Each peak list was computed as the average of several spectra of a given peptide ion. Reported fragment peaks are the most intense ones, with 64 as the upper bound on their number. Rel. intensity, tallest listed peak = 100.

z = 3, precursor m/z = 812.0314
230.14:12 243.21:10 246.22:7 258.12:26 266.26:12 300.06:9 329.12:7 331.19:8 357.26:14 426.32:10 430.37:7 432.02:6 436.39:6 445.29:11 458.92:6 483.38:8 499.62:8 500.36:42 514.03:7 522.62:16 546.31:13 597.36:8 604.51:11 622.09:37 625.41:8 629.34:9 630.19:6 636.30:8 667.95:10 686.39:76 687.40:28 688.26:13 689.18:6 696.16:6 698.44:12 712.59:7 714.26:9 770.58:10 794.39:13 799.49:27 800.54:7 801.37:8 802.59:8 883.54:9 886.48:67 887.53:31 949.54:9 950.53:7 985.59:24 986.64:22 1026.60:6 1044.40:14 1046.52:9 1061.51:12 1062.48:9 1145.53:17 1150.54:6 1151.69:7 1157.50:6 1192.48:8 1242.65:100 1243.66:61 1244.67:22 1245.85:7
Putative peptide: SN(+0.98)QNTC(+57.02)INQMPC(+57.02)VSLGEPVER
Certainty: medium, 70%
Not ruled out: SNQN(+0.98)TC(+57.02)INQMPC(+57.02)VSLGEPVER - very low, 25%
Protein's organism: Escherichia coli
Identified fragments, assuming the first:
- y11, 1242.65
- y6, 686.39
- y8, 886.48
- y11 iso1, 1243.66
- y4, 500.36
- y11²⁺, 622.09
- y8 iso1, 887.53
- y7, 799.49
- y9, 985.59
- y10, 1145.53
- b5, 546.31
- b9, 1061.51
- b4, 445.29
- b9 iso1, 1062.48
- y5, 629.34
- b7-H2O, 801.37
- b10, 1192.48
- b3, 331.19
- b11-H2O²⁺, 636.30
- y4-NH3, 483.38
- y7 iso1, 800.54

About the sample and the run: The material is from Escherichia coli. How were the ions fragmented? By HCD. Fragment masses are of low resolution, good to about 0.5 m/z.